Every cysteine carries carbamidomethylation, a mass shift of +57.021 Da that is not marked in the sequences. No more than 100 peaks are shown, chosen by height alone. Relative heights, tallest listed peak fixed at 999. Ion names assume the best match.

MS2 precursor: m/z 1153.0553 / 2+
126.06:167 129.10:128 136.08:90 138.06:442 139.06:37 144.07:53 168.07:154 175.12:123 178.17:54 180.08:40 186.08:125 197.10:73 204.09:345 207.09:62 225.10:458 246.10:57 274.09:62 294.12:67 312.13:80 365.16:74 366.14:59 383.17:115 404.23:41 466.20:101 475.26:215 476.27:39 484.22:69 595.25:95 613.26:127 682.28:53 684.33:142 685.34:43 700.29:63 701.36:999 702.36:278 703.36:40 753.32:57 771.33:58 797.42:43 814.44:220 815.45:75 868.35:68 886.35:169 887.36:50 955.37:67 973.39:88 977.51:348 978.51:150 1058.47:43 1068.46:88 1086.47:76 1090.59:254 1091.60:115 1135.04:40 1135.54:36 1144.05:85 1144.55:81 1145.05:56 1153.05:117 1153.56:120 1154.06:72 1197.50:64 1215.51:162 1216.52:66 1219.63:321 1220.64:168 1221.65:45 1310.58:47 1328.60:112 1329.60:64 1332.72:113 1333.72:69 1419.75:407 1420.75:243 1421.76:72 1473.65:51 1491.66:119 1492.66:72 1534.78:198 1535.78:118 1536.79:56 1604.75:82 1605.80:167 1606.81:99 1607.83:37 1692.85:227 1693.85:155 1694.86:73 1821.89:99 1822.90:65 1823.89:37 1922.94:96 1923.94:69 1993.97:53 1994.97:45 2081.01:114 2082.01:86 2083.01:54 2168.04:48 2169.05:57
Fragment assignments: 175.12 (y1 +R); 404.23 (y3 +QT); 475.26 (y4 +A); 701.36 (y6 +PE); 814.44 (y7 +I); 977.51 (y8 +Y); 1090.59 (y9 +I); 1219.63 (y10 +E); 1332.72 (y11 +I); 1419.75 (y12 +S); 1534.78 (y13 +D); 1605.80 (y14 +A); 1692.85 (y15 +S); 1821.89 (y16 +E); 1922.94 (y17 +T); 1993.97 (y18 +A); 2081.01 (y19 +S); 2168.04 (y20 +S); 225.10 (b2 +HS); 312.13 (b3 +S); 383.17 (b4 +A); 484.22 (b5 +T); 613.26 (b6 +E); 700.29 (b7 +S); 771.33 (b8 +A); 886.35 (b9 +D); 973.39 (b10 +S); 1086.47 (b11 +I); 1215.51 (b12 +E); 1328.60 (b13 +I); 1491.66 (b14 +Y); 1604.75 (b15 +I); 684.33 (y6-NH3); 797.42 (y7-NH3); 207.09 (b2-H2O); 294.12 (b3-H2O); 365.16 (b4-H2O); 466.20 (b5-H2O); 595.25 (b6-H2O); 682.28 (b7-H2O); 753.32 (b8-H2O); 868.35 (b9-H2O); 955.37 (b10-H2O); 1068.46 (b11-H2O); 1197.50 (b12-H2O); 1310.58 (b13-H2O); 1473.65 (b14-H2O); 197.10 (a2); 1058.47 (a11); 1144.05 (p-H2O^2+); 1153.05 (p^2+); 136.08 (imm. Y); 476.27 (y4 13C); 685.34 (y6-NH3 13C); 702.36 (y6 13C); 703.36 (y6 13C2); 815.45 (y7 13C); 887.36 (b9 13C); 978.51 (y8 13C); 1091.60 (y9 13C); 1144.55 (p-H2O^2+ 13C); 1145.05 (p-H2O^2+ 13C2); 1153.56 (p^2+ 13C); 1154.06 (p^2+ 13C2); 1216.52 (b12 13C); 1220.64 (y10 13C); 1221.65 (y10 13C2); 1329.60 (b13 13C); 1333.72 (y11 13C); 1420.75 (y12 13C); 1421.76 (y12 13C2); 1492.66 (b14 13C); 1535.78 (y13 13C); 1536.79 (y13 13C2); 1606.81 (y14 13C); 1607.83 (y14 13C2); 1693.85 (y15 13C); 1694.86 (y15 13C2); 1822.90 (y16 13C); 1823.89 (y16 13C2); 1923.94 (y17 13C); 1994.97 (y18 13C); 2082.01 (y19 13C); 2083.01 (y19 13C2); 2169.05 (y20 13C)
Rank 1: HSSATESADSIEIYIPEAQTR
Chance of being right: 99%
Modified residues: none
Elemental formula: C97H153N27O38
Monoisotopic mass: 2304.0870 Da
Cleavages seen: 18 of 20
Order not shown by the fragments: P16-E17, Q19-T20

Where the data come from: Sample details: organism: Mus musculus; material: brain; treatment: untreated; extract: MAX glycopeptide enrichment. Enzyme used for proteolysis: trypsin. Instrument and fragmentation method: Orbitrap Fusion Lumos, HCD.